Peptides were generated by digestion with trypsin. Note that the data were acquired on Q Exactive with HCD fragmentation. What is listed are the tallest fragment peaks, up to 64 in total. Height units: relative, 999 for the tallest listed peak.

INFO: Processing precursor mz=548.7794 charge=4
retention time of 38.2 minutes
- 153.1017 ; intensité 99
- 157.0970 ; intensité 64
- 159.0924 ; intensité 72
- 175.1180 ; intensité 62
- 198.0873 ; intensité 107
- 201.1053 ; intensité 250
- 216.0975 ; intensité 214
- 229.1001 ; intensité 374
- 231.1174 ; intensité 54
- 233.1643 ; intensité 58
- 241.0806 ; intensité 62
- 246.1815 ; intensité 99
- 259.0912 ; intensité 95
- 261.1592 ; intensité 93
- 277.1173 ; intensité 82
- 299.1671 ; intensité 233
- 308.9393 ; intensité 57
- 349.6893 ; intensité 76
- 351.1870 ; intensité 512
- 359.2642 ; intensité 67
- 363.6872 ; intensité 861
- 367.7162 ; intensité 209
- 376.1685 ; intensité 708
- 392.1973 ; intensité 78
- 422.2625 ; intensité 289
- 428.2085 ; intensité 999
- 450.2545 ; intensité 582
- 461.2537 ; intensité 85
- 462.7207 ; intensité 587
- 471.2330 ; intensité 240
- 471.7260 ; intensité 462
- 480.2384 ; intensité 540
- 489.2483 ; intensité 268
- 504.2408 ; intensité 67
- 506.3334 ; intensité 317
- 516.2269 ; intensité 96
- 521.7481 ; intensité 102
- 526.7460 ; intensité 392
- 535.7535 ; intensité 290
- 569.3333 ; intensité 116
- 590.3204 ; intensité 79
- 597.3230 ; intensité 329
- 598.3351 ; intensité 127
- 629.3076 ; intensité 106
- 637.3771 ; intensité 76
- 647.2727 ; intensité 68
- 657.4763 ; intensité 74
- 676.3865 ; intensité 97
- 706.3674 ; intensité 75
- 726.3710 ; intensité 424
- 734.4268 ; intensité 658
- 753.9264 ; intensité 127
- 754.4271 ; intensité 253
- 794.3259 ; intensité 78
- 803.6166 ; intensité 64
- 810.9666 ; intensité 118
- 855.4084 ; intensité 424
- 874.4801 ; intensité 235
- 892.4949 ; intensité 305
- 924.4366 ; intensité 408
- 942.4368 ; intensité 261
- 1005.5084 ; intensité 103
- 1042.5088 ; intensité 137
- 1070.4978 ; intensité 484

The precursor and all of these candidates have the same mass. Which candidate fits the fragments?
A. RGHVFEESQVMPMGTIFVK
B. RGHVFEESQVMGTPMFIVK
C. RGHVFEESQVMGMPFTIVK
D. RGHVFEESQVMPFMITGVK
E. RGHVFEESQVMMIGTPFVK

Choice B (RGHVFEESQVMGTPMFIVK). For the b and y ions, the match counts are 15 for A, 19 for B, 15 for C, 14 for D and 14 for E.

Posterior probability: 99%
Interpreted peaks: int SQ-H2O = 198.0873 | int PM-CO = 201.1053 | int SQ = 216.0975 | int PM = 229.1001 | int VM = 231.1174 | int FI-CO = 233.1643 | int EE-H2O = 241.0806 | y2 = 246.1815 | int EE = 259.0912 | int FI = 261.1592 | int FE = 277.1173 | b5++ = 299.1671 | b3 = 351.1870 | y3 = 359.2642 | b6++ = 363.6872 | y6++ = 367.7162 | int PMF = 376.1685 | int MFI = 392.1973 | a4 = 422.2625 | b7++ = 428.2085 | b4 = 450.2545 | b8-H2O++ = 462.7207 | b8++ = 471.7260 | y4 = 506.3334 | b9-H2O++ = 526.7460 | b9++ = 535.7535 | a5 = 569.3333 | b5 = 597.3230 | y5 = 637.3771 | b6 = 726.3710 | y6 = 734.4268 | b7 = 855.4084 | y8-H2O = 874.4801 | y8 = 892.4949 | b8-H2O = 924.4366 | b8 = 942.4368 | a9 = 1042.5088 | b9 = 1070.4978